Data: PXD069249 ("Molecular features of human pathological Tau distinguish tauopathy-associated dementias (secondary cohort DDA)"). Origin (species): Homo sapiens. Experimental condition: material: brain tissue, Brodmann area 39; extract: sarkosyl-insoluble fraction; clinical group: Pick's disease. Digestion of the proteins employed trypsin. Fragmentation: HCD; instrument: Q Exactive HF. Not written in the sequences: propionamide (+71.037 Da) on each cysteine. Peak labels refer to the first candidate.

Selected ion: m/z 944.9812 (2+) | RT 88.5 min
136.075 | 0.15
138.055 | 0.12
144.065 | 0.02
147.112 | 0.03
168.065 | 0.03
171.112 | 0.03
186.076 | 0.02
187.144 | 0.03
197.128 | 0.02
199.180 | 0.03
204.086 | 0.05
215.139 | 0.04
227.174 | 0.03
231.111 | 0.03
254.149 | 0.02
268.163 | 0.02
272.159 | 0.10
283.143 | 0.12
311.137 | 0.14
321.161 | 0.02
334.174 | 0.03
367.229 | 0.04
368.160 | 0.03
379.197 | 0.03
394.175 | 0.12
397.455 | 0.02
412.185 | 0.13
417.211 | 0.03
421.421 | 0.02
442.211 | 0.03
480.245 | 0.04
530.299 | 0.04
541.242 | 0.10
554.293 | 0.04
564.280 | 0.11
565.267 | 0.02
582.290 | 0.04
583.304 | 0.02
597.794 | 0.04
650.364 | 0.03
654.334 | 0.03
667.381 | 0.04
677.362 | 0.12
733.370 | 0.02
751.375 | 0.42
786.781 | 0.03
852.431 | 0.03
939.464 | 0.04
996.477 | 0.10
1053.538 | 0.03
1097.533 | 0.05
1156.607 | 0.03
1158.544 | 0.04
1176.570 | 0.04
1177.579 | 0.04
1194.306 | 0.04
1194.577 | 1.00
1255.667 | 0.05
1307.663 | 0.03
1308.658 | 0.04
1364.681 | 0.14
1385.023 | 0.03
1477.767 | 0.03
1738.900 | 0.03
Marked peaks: y1+ +K (147.112); y4+ +GCY (541.242); y5+ +L (654.334); y6+ +P (751.375); y7+ +T (852.431); y8+ +S (939.464); y9+ +G (996.477); y10+ +T (1097.533); y11+ +P (1194.577); y11++ (597.794); y12+ +L (1307.663); y13+ +G (1364.681); y14+ +L (1477.767); b2+ +YF (311.137); b3+ +T (412.185); b5+ +LG (582.290); y11-H2O+ (1176.570); b3-H2O+ (394.175); b5-H2O+ (564.280); b6-H2O+ (677.362); a2+ (283.143); a5+ (554.293); LG internal (171.112); TL-CO internal (187.144); TL-H2O internal (197.128); TL internal (215.139); TLG-H2O internal (254.149); GLP internal (268.163); TLG internal (272.159); PLGC internal (442.211); Y immonium (136.075); y11-H2O+ 13C (1177.579); y12+ 13C (1308.658)
Candidate peptides:
* YFTLGLPTGSTPLGCYK - secure, 99%
Modified residues: only the fixed ones
Elemental formula: C88H133N19O25S
Calculated monoisotopic mass: 1887.9441 Da
Backbone bonds with an ion: 13 of 16
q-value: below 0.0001
Observed mass: 1887.948 Da
Stretches of unproven order: Y1-F2, G14-Y16